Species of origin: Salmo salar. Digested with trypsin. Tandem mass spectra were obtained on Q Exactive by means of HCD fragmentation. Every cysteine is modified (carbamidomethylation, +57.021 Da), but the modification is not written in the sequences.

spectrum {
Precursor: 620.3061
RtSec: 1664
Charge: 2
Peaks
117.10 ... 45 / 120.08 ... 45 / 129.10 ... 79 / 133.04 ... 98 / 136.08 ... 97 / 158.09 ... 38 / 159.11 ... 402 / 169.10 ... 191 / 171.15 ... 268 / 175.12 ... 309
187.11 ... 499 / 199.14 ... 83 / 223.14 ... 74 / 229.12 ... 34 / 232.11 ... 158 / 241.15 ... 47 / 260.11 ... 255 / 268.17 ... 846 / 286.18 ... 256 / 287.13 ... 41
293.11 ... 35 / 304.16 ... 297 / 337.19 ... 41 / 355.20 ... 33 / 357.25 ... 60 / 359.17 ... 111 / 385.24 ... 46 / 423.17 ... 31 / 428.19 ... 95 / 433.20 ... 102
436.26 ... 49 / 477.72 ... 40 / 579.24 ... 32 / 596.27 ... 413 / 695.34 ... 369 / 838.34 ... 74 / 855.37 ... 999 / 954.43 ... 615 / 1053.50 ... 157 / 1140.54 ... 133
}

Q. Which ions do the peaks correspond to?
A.
175.12	y1 +R
304.16	y2 +E
433.20	y3 +E
596.27	y4 +Y
695.34	y5 +V
855.37	y6 +C
428.19	y6++
954.43	y7 +V
477.72	y7++
1053.50	y8 +V
1140.54	y9 +S
187.11	b2 +VS
286.18	b3 +V
385.24	b4 +V
158.09	y1-NH3
287.13	y2-NH3
579.24	y4-NH3
838.34	y6-NH3
169.10	b2-H2O
268.17	b3-H2O
159.11	a2
357.25	a4
171.15	internal VV-CO
199.14	internal VV
232.11	internal VC-CO
260.11	internal VC
293.11	internal YE
359.17	internal VVC
423.17	internal CVY
133.04	Imm-C(cam)
136.08	Imm-Y

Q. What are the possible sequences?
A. VSVVCVYEER
Estimated confidence: confident

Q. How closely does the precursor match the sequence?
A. Theoretical m/z = 620.3055, thus error = +0.9 ppm.

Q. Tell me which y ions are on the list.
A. y1, y2, y3, y4, y5, y6, y7, y8 and y9.

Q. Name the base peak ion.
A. The peak at m/z 855.37 is y6: the last 6 residues (CVYEER), charge 1+.